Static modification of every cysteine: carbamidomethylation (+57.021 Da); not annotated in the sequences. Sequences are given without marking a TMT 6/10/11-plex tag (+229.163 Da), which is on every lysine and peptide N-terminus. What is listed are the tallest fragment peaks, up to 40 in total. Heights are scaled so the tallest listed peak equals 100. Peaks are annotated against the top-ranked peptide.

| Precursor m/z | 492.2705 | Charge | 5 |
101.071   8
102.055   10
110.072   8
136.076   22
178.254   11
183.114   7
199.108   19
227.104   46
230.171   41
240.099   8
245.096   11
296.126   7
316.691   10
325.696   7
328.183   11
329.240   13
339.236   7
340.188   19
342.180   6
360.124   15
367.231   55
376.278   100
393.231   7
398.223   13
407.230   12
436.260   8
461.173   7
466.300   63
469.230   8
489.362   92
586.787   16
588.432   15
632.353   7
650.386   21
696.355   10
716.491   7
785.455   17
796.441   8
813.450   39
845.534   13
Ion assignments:
101.071	immonium Q
102.055	immonium E
110.072	immonium H
136.076	immonium Y
199.108	internal TP
227.104	internal PE
230.171	cleaved tag
245.096	internal PM[Oxidation]
316.691	b4-H2O 2+
325.696	b4 2+
339.236	a1
340.188	internal PEL
360.124	internal PM[Oxidation]D
367.231	b1
376.278	y1
398.223	b5-H2O 2+
407.230	b5 2+
461.173	internal PM[Oxidation]DT
466.300	b2
469.230	internal PELE
489.362	y2
586.787	b8 2+
588.432	y3
650.386	b4
696.355	internal PELEQV
716.491	y4
785.455	a5
813.450	b5
845.534	y5
Likeliest peptide: HVPSYPM[Oxidation]DTPELEQVLK 85%; HVPSYP[Oxidation]MDTPELEQVLK 10%
The site of the modification is ambiguous.
Modified residues: oxidation on M7
Matched intensity: 88%
Protein: Rhodanese domain protein (Dhaf_3866, B8FS94)
Cleavage: one end was not made by the enzyme
Order taken from the database: P3-S4, P6-D8, T9-L12

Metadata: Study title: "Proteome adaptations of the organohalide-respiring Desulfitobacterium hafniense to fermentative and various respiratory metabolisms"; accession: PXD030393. The biological source of the sample is Desulfitobacterium hafniense DCB-2. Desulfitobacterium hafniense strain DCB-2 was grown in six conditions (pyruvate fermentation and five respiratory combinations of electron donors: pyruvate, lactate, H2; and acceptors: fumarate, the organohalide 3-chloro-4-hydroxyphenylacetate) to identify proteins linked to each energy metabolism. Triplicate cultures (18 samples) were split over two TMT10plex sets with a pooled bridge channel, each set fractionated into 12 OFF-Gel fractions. Sample conditions: strain: DCB-2; material: cells; extract: OFF-Gel peptide fraction; fraction: 03. Digestion of the proteins employed trypsin. Peptides were fragmented with HCD and the spectra were recorded on Orbitrap Fusion Lumos.